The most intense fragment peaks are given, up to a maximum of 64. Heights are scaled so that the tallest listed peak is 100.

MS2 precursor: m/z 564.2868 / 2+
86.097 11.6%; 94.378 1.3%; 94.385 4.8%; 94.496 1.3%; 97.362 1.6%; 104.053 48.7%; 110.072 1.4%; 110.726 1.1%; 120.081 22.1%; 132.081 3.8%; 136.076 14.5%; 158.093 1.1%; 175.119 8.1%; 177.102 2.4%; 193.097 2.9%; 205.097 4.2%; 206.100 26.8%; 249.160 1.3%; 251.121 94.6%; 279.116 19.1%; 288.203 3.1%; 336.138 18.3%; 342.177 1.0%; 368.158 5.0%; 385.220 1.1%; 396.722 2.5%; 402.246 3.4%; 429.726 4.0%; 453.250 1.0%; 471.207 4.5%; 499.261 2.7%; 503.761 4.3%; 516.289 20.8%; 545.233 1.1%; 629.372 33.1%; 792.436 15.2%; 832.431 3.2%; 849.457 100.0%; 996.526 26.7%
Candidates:
  MFGYINNLR | high
Matched intensity: 88%
Backbone bonds with an ion: 8 of 8
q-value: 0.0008
Protein match: Elongation factor G (fusA, A1B023)
Protein positions: 667-675
Observed mass: 1126.559 Da
Termini: one end was not made by the enzyme
Residues whose order the peaks leave open: none
Annotation: 86.097 -> L/I immonium | 104.053 -> M immonium | 120.081 -> F immonium | 136.076 -> Y immonium | 158.093 -> y(1)-NH3 | 175.119 -> y(1) | 177.102 -> int(FG-CO) | 205.097 -> int(FG) | 251.121 -> a(2) | 279.116 -> b(2) | 288.203 -> y(2) | 336.138 -> b(3) | 342.177 -> int(INN) | 368.158 -> int(FGY) | 385.220 -> y(3)-NH3 | 396.722 -> y(6)++ | 402.246 -> y(3) | 499.261 -> y(4)-NH3 | 516.289 -> y(4) | 629.372 -> y(5) | 792.436 -> y(6) | 832.431 -> y(7)-NH3 | 849.457 -> y(7) | 996.526 -> y(8)

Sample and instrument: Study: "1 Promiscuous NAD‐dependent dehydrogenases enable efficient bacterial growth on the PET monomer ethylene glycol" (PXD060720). The sample was sourced from Paracoccus denitrificans SD1. Experimental condition: material: cells. Peptides were produced with trypsin as the protease. Fragment spectra were generated by HCD and measured on Orbitrap Exploris 480.